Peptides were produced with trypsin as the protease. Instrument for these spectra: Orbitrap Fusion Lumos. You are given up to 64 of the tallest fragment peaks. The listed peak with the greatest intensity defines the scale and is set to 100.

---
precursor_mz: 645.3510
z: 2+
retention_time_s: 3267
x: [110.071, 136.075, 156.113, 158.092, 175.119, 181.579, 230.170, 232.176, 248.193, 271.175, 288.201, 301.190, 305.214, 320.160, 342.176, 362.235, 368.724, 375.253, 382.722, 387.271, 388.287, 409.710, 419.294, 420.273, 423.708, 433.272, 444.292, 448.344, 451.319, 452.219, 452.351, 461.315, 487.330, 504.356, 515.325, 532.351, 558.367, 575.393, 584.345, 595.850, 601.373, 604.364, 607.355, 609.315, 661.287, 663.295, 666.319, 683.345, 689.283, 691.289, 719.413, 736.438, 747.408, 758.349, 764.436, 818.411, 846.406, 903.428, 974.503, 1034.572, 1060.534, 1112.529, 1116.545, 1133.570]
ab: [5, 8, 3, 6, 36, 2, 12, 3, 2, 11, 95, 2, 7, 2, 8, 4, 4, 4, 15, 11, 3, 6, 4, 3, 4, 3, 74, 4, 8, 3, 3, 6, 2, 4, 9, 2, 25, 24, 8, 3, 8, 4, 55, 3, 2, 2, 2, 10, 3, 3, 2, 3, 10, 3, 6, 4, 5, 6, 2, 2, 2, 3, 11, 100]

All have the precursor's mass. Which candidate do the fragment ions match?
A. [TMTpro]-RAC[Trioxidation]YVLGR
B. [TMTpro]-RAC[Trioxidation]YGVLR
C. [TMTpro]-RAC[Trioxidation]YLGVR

B.

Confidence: high, 90%
Fragment assignments:
imm. Y: 136.075
y_1-NH3: 158.092
y_1: 175.119
y_2-NH3: 271.175
y_2: 288.201
tag ion: 305.214
int(YGV): 320.160
y_3: 387.271
b_4^2: 423.708
y_4: 444.292
b_5^2: 452.219
b_1: 461.315
a_2: 504.356
b_2-NH3: 515.325
b_2: 532.351
y_5: 607.355
b_3-NH3: 666.319
b_3: 683.345
y_6: 758.349
a_4: 818.411
b_4: 846.406
b_5: 903.428